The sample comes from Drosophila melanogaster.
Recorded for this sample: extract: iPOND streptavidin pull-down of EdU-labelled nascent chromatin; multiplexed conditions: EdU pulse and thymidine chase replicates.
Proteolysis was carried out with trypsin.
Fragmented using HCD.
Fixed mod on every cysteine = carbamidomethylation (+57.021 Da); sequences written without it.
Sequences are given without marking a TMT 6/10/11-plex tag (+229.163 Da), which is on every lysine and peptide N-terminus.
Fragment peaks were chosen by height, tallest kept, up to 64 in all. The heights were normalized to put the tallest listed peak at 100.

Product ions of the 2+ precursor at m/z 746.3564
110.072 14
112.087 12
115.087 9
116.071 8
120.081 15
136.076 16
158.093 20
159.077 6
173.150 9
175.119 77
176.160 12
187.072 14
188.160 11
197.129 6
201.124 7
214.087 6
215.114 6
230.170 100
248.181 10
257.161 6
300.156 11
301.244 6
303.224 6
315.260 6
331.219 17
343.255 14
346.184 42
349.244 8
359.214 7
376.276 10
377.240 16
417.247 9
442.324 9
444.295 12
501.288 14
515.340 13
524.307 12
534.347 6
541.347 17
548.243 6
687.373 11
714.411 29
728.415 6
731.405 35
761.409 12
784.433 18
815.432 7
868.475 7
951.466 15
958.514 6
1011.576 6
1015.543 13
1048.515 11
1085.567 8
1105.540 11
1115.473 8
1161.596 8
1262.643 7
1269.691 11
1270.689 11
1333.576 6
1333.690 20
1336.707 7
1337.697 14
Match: FFYQESDGGGR - 0.99
Mods: only the fixed ones | Precursor mass error: -0.7 ppm | Share of listed intensity explained: 40% | Cleavages seen: 7 of 10 | Source protein: LD05247p (Dmel\CG8839, Q7K2E1) | Measured neutral mass: 1490.698 Da | Stretches of unproven order: S6-D7
Marked peaks: 175.119 y1, 346.184 y4, 548.243 y6, 1115.473 y10, 377.240 b1, 524.307 b2, 687.373 b3, 815.432 b4, 158.093 y1-NH3, 215.114 y2-NH3, 349.244 a1, 112.087 imm(R-NH3), 120.081 imm(F), 136.076 imm(Y), 230.170 cleaved tag